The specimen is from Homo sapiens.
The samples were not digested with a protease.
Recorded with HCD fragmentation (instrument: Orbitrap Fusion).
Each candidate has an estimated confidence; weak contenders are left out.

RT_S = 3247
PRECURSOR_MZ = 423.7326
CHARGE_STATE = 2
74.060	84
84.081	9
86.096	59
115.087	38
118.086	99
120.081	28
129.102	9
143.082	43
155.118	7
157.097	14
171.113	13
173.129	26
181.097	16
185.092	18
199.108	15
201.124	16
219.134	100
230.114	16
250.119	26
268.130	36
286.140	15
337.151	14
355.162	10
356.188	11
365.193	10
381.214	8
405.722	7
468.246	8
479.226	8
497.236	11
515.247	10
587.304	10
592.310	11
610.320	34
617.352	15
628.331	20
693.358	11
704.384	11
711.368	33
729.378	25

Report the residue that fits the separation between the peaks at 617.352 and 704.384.
The step is 87.032; serine (S) has residue mass 87.032 and matches it.

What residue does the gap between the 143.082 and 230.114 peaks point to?
gap=87.032; residue=serine (S); residue mass=87.032

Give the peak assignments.
* 74.06 = imm. T
* 86.10 = imm. L/I
* 115.09 = a2
* 118.09 = y1
* 143.08 = b2
* 157.10 = int(SP-CO)
* 171.11 = int(PT-CO)
* 181.10 = int(PT-H2O)
* 185.09 = int(SP)
* 199.11 = int(PT)
* 201.12 = y2-H2O
* 219.13 = y2
* 230.11 = b3
* 268.13 = int(SPT-H2O)
* 286.14 = int(SPT)
* 497.24 = b6-H2O
* 515.25 = b6
* 610.32 = b7-H2O
* 617.35 = y6
* 628.33 = b7
* 704.38 = y7
* 711.37 = b8-H2O
* 729.38 = b8

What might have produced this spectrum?
AASPTSITV
Probability: 99%